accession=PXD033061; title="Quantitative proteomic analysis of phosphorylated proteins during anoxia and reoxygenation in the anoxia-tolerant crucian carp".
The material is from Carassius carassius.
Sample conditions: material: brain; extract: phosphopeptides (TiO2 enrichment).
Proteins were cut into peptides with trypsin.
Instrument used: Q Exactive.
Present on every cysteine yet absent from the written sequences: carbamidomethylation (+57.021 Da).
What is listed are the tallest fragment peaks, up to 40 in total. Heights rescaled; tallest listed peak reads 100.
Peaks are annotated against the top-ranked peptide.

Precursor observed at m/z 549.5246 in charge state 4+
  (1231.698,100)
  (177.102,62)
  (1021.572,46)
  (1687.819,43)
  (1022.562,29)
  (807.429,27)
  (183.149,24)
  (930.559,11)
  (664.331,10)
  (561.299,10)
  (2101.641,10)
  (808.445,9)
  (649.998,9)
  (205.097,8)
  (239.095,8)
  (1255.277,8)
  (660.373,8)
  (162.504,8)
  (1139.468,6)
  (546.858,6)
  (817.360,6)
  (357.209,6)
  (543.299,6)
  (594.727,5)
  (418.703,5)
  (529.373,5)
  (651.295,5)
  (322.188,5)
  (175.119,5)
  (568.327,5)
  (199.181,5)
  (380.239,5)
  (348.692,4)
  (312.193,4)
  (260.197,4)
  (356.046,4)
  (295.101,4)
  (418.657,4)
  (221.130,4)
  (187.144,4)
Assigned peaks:
mz,ion
177.102,a2
205.097,b2
260.197,y2
529.373,y5
664.331,y18³⁺
930.559,y9
1687.819,y15
What it could be:
  GFGFVHFEDNDSADKAVVLK: 90%
Explained intensity: 27%; Bond coverage: 5 of 19; Observed mass: 2194.069 Da; Stretches of unproven order: G1-F2, G3-V5, H6-D11, S12-K15, A16-V18, L19-K20
Further peaks fit a co-eluting peptide: KHSQFIGYPITLFVEKER, 4+, precursor 548.80. Ions: y1 175.119, y4 561.299, y6 807.429, y8 1021.572, y10 1231.698